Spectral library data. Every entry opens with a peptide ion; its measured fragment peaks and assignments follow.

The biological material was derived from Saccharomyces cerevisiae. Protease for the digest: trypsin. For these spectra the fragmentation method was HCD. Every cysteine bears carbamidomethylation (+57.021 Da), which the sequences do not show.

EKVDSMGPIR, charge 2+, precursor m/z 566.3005
84.082   21% (immonium K-NH3)
86.098   51% (immonium L/I)
101.072   5%
110.073   6%
120.083   10%
129.098   5%
129.104   100%
130.088   6%
136.078   8%
147.115   16%
173.507   17%
175.122   24% (y1)
183.152   5%
185.168   11%
199.184   29%
213.163   6%
222.128   14%
227.179   8%
228.138   6%
240.138   87% (b2-H2O)
256.170   6%
258.149   12% (b2)
321.198   10%
339.209   18% (b3-H2O)
357.220   23% (b3)
385.262   6% (y3)
442.285   30% (y4)
454.238   10% (b4-H2O)
486.781   14%
501.783   20% (y9++)
548.293   10%
557.300   41% (p-H2O++)
573.328   19% (y5)
660.362   57% (y6)
775.391   91% (y7)
791.404   6%
806.340   7%
874.460   95% (y8)
906.432   23%
919.427   10%
Est. probability: 99%

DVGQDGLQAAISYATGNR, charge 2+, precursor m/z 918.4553
120.082   18%
136.077   20% (immonium Y)
171.115   19%
173.502   27%
173.511   79%
175.121   21% (y1)
185.167   19%
187.110   38% (a2)
201.126   16% (internal IS)
213.162   15%
215.105   33% (b2)
227.178   17%
272.175   21%
284.201   29%
301.118   21% (internal GQD)
355.238   18%
447.237   24% (y4)
518.273   29% (y5)
570.342   36%
681.340   30% (y6)
733.407   21%
768.372   100% (y7)
881.457   63% (y8)
884.517   22%
912.468   14%
952.494   72% (y9)
969.489   45%
977.498   17%
1023.533   82% (y10)
1116.559   30%
1151.592   75% (y11)
1165.617   22%
1175.620   18%
1241.604   15%
1245.598   19%
1266.673   21%
1297.609   14%
1321.696   32% (y13)
1337.704   17%
1436.730   34% (y14)
Est. probability: 99%